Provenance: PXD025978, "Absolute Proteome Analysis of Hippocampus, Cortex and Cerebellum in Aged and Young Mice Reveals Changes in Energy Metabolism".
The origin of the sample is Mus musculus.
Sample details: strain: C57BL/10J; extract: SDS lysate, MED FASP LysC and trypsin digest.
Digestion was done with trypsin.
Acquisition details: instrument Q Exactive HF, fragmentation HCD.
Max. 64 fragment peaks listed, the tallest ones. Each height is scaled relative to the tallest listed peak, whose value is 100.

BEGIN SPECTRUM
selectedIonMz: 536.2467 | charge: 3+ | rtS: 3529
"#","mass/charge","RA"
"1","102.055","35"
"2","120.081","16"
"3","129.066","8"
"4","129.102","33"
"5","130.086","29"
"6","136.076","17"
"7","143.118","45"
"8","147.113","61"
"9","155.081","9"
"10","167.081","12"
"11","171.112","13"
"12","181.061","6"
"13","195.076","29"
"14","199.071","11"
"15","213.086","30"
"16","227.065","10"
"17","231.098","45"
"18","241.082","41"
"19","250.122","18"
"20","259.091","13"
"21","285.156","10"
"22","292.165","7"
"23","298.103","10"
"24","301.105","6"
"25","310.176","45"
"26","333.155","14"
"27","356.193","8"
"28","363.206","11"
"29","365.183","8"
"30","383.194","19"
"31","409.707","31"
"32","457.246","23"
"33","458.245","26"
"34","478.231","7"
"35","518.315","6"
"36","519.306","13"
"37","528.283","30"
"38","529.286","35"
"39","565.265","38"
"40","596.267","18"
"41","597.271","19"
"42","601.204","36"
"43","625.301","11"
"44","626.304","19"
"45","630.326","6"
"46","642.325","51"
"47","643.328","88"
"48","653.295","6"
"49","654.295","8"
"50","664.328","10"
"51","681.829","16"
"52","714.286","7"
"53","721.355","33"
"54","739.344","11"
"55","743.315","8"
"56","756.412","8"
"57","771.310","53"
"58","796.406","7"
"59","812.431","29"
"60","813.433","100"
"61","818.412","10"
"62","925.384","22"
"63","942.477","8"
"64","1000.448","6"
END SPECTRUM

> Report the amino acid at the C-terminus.
Lysine, i.e. K.

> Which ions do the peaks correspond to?
147.113 = y(1)+ +K; 250.122 = y(2)+ +C; 363.206 = y(3)+ +I; 478.231 = y(4)+ +D; 565.265 = y(5)+ +S; 664.328 = y(6)+ +V; 721.355 = y(7)+ +G; 818.412 = y(8)+ +P; 409.707 = y(8)++; 630.326 = y(12)++; 681.829 = y(13)++ +C; 739.344 = y(14)++ +D; 129.102 = y(1)-H2O+; 130.086 = y(1)-NH3+; 227.065 = b(2)-H2O+; 601.204 = b(5)-H2O+; 301.105 = b(5)-H2O++; 714.286 = b(6)-H2O+; 771.310 = b(7)-H2O+; 925.384 = b(9)-H2O+; 102.055 = a(1)+

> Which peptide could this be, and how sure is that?
EDCDRLGPGVSDICK
Probability correct: 0.99
Competing matches: -

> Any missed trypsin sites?
The enzyme failed to cut after R5, giving a count of 1.

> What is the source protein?
Prosaposin (Psap, Q61207), residues 227 to 241.

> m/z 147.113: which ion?
The signal at m/z 147.113 is annotated y(1)+: the last residue (K), charge 1+.

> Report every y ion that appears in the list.
y1, y2, y3, y4, y5, y6, y7, y8, y12, y13 and y14.